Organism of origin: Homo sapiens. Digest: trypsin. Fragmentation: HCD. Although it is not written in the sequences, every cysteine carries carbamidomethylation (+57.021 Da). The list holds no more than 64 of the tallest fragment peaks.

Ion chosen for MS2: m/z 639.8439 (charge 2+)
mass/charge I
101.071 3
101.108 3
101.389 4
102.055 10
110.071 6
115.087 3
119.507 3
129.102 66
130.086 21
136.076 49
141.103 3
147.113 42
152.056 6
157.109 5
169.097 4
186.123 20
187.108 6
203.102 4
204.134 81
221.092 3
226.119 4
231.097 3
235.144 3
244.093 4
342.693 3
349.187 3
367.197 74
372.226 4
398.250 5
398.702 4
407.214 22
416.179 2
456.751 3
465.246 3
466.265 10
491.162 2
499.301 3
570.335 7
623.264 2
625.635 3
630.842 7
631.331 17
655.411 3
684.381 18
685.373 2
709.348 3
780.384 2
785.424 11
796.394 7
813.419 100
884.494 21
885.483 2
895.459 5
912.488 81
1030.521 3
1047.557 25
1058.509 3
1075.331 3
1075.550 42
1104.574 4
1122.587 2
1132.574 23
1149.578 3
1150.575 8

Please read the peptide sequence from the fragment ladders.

The precursor, m/z 639.8439 with charge state 2+, has neutral mass 1277.673 Da.

Take water plus a proton (19.018) as the start and read the y series from the C-terminus:
y1 147.113: +128.095 = K
y2 204.134: +57.021 = G
y3 367.197: +163.063 = Y
y4 466.265: +99.068 = V
y6 709.348: +243.083 = a mass that would fit D + Q, or E + N, or G + W
y7 780.384: +71.036 = A
y? 1122.587: +342.203 = residues not identified by this step
MH+ - last y ion: 156.09 = R

b series from the N-terminal end, starting value H+ (1.007):
b? 398.250: +397.243 = residues not identified by this step
b? 499.301: +101.051 = T
b? 570.335: +71.034 = A
b? 684.381: +114.046 = N
b? 813.419: +129.038 = E
b? 912.488: +99.069 = V
b? 1075.550: +163.062 = Y
b? 1132.574: +57.024 = G
Last b -> MH+ - H2O (whole peptide): 128.10 = K

Between the cleavages of b 398.250 and y 1122.587, by the precursor mass: 241.15 = a mass that would fit L/I + Q

Sequence with mass gaps: R<gap 241.15>TANEVYGK.

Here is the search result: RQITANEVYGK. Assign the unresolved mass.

QI weighs 241.143, for the gap of 241.15.
Calculated mass 1277.673 Da; observed 1277.673 Da.

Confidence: 99%
Ion assignments: y1 = 147.113, y2 = 204.134, y3 = 367.197, y4 = 466.265, y6 = 709.348, y7 = 780.384, y10 = 1122.587, b3 = 398.250, b4 = 499.301, b5 = 570.335, b6 = 684.381, b6^2+ = 342.693, b7 = 813.419, b7^2+ = 407.214, b8 = 912.488, b8^2+ = 456.751, b9 = 1075.550, b10 = 1132.574, y1-H2O = 129.102, y1-NH3 = 130.086, y2-H2O = 186.123, y2-NH3 = 187.108, y3-H2O = 349.187, y10-H2O = 1104.574, b7-NH3 = 796.394, b7-NH3^2+ = 398.702, b8-NH3 = 895.459, a7 = 785.424, a8 = 884.494, a9 = 1047.557, precursor-H2O^2+ = 630.842, precursor-NH3^2+ = 631.331, internal YG = 221.092, internal NE = 244.093, internal TANE = 416.179, Imm-Q = 101.071, Imm-K = 101.108, Imm-E = 102.055, Imm-Y = 136.076